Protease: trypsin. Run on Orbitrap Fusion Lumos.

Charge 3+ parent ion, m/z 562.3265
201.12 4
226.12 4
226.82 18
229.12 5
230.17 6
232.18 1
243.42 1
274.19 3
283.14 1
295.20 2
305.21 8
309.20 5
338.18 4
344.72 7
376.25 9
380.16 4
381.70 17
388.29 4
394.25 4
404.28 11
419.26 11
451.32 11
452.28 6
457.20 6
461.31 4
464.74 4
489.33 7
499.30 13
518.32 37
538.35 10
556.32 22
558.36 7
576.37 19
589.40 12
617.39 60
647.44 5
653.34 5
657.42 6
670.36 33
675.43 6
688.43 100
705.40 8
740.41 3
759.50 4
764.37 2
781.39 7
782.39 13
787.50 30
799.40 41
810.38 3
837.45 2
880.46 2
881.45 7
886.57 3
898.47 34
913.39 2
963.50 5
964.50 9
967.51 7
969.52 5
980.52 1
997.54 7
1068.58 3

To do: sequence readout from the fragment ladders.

The 3+ precursor ion, m/z 562.3265, has neutral mass 1683.958 Da.

y series, read from the C-terminus, starting from water plus a proton (19.018):
y2 274.19: +255.17 = a gap, perhaps R + V
y4 499.30: +225.11 = a gap, perhaps P + Q
y5 556.32: +57.02 = G
y6 670.36: +114.04 = N
y7 799.40: +129.04 = E
y8 898.47: +99.07 = V
y9 997.54: +99.07 = V
y10 1068.58: +71.04 = A
Mass difference, last y ion to MH+: 616.38 = a stretch of undetermined residues

From the N-terminus, the b series, with one proton (1.007) as its origin:
b1 404.28: +403.27 = V with the terminal +304.21
b2 461.31: +57.03 = G
b3 518.32: +57.01 = G
b4 617.39: +99.07 = V
b5 688.43: +71.04 = A
b6 787.50: +99.07 = V
b7 886.57: +99.07 = V

From these steps alone: [+304.2071]-VGGVAVVENG[225.11 Da][255.17 Da].

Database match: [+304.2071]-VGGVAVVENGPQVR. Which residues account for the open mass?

The gap of 225.11 is PQ, calculated 225.111.
The gap of 255.17 is VR, calculated 255.170.
Calculated mass 1683.959 Da; observed 1683.958 Da.

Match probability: 0.99
Fragment assignments:
274.19,y2
499.30,y4
556.32,y5
670.36,y6
799.40,y7
898.47,y8
997.54,y9
1068.58,y10
404.28,b1
461.31,b2
518.32,b3
617.39,b4
688.43,b5
787.50,b6
886.57,b7
653.34,y6-NH3
781.39,y7-H2O
880.46,y8-H2O
881.45,y8-NH3
980.52,y9-NH3
589.40,a4
759.50,a6
201.12,internal VE-CO
226.12,internal PQ
229.12,internal VE
283.14,internal GPQ
305.21,intact tag